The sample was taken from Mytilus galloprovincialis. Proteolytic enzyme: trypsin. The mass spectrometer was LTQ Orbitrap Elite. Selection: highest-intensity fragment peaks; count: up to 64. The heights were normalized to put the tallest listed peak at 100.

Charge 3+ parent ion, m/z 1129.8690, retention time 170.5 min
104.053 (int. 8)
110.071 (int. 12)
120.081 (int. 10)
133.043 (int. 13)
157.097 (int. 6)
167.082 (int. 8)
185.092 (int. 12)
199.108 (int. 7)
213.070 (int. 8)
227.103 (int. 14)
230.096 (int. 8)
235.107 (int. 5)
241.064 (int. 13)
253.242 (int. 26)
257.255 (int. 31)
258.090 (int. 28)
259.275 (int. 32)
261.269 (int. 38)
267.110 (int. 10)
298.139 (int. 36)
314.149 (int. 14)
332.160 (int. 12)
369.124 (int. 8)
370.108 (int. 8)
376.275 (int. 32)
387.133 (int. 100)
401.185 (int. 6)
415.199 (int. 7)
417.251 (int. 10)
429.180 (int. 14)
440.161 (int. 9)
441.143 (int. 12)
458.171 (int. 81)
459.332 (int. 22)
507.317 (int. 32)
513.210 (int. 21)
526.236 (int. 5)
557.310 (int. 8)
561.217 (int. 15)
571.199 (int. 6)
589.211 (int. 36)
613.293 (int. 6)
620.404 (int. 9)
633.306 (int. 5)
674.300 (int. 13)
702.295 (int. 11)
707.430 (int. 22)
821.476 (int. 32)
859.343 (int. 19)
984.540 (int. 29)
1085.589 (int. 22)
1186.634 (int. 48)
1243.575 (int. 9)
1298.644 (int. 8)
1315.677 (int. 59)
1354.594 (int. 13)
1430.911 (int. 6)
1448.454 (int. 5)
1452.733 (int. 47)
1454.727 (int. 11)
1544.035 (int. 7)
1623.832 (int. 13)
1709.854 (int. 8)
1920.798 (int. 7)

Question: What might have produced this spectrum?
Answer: C(cam)PEAMLQPSFLGMESSGLHETTYNSIMK(tmt)
Conf.: 0.99

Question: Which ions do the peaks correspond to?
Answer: {"104.053": "M immonium", "110.071": "H immonium", "120.081": "F immonium", "133.043": "a1", "157.097": "int. PS-28", "167.082": "int. PS-18", "185.092": "int. PS", "199.108": "int. PE-28", "227.103": "int. PE", "230.096": "a2", "235.107": "int. SF", "258.090": "b2", "267.110": "int. HE", "298.139": "int. PEA", "314.149": "int. PSF-18", "332.160": "int. PSF", "369.124": "b3-18", "376.275": "y1", "387.133": "b3", "429.180": "int. PEAM", "440.161": "b4-18", "458.171": "b4", "507.317": "y2", "561.217": "a5", "571.199": "b5-18", "589.211": "b5", "620.404": "y3", "633.306": "int. PSFLGM", "674.300": "a6", "702.295": "b6", "707.430": "y4", "821.476": "y5", "984.540": "y6", "1085.589": "y7", "1186.634": "y8", "1298.644": "y9-17", "1315.677": "y9", "1452.733": "y10"}

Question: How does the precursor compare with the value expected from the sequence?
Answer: Theory gives m/z 1129.8692; the error is then -0.2 ppm.

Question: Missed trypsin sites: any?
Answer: None present.

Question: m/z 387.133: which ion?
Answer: Identity of m/z 387.133: b3 - the first 3 residues (CPE), charge 1+.